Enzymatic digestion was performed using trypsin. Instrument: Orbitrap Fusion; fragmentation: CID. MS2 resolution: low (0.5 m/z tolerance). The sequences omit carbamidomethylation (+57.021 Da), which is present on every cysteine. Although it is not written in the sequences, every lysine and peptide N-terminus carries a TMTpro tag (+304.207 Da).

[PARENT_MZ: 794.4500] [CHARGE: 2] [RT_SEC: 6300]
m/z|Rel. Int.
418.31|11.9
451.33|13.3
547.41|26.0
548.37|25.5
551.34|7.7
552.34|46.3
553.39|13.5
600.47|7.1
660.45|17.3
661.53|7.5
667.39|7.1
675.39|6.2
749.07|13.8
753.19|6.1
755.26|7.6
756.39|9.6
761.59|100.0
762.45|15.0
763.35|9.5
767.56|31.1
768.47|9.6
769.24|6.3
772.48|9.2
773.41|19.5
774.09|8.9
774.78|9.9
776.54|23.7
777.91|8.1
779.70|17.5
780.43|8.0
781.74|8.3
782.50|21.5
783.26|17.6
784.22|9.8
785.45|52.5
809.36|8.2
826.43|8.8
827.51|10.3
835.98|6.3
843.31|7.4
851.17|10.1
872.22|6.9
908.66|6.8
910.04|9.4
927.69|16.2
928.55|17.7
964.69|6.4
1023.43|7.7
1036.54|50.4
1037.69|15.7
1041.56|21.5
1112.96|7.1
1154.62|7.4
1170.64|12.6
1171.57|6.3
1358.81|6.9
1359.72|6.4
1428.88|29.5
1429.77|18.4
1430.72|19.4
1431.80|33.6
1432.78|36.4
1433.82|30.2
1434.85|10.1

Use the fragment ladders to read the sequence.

The precursor at m/z 794.4500 with charge 2+ has a neutral mass of 1586.885 Da.

y series, C-terminal residue first, counted from water plus a proton (19.018):
y1 451.33: +432.31 = K(+304.21)
y2 552.34: +101.01 = T
y3 667.39: +115.05 = D
y4 827.51: +160.12 = C(+57.02)
y5 928.55: +101.04 = T
y6 1041.56: +113.01 = L/I
y7 1170.64: +129.08 = E
Step from the final y ion to the whole peptide (MH+): 417.25 = L/I with the terminal +304.21

From a start of one proton (1.007), the b ions read from the N-terminal end:
b1 418.31: +417.30 = L/I with the terminal +304.21
b2 547.41: +129.10 = E
b3 660.45: +113.04 = L/I
b4 761.59: +101.14 = T
b6 1036.54: +274.95 = maybe C(+57.02) + D, or F + Q, or M(+15.99) + Q; order not shown
Remaining mass between the last b ion and MH+ - H2O: 533.34 = maybe K(+304.21) + T; order not shown

Match = LELTCDTK, mass (calc.) = 1586.883 Da. The masses do not tell L from I, so that choice is not read from the ladders.

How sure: firm, 99%
Peaks accounted for:
m/z 418.31: b1
m/z 451.33: y1
m/z 547.41: b2
m/z 552.34: y2
m/z 553.39: y2 isotope
m/z 660.45: b3
m/z 661.53: b3 isotope
m/z 667.39: y3
m/z 761.59: b4
m/z 762.45: b4 isotope
m/z 785.45: p-H2O^2+
m/z 827.51: y4
m/z 928.55: y5
m/z 1023.43: y6-H2O
m/z 1036.54: b6
m/z 1037.69: b6 isotope
m/z 1041.56: y6
m/z 1170.64: y7
m/z 1171.57: y7 isotope